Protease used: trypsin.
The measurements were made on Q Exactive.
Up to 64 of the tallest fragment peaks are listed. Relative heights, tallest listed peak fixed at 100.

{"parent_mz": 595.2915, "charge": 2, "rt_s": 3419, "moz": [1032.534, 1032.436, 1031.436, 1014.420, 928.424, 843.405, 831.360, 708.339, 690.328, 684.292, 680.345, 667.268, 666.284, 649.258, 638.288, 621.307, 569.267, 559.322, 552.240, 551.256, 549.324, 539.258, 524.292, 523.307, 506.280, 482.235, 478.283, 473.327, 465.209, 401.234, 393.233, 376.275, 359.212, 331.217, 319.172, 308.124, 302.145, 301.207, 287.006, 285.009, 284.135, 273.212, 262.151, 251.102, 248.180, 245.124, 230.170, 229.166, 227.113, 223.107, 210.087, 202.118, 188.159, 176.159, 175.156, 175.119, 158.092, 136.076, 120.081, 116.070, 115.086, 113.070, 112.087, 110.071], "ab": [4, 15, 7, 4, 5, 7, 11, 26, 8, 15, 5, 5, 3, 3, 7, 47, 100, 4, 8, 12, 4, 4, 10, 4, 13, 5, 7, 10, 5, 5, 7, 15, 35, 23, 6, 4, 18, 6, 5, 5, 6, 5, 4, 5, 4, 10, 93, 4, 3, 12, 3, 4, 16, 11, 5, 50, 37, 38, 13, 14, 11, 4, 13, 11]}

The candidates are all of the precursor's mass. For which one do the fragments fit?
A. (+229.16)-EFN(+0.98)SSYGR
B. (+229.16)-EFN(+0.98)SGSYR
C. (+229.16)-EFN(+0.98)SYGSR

The answer is C, (+229.16)-EFN(+0.98)SYGSR.

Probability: 90%
Fragment assignments: 569.267 [y5], 230.170 [whole tag], 175.119 [y1], 621.307 [b3], 136.076 [imm(Y)], 158.092 [y1-NH3], 359.212 [b1], 708.339 [b4], 331.217 [a1], 302.145 [y3-NH3], 684.292 [y6], 120.081 [imm(F)], 112.087 [imm(R-NH3)], 506.280 [b2], 223.107 [int SY-CO], 551.256 [y5-H2O], 831.360 [y7], 245.124 [y2-NH3], 552.240 [y5-NH3], 690.328 [b4-H2O], 478.283 [a2], 319.172 [y3], 928.424 [b6], 251.102 [int SY], 465.209 [y4-NH3], 680.345 [a4], 482.235 [y4], 667.268 [y6-NH3], 308.124 [int SYG], 262.151 [y2], 666.284 [y6-H2O]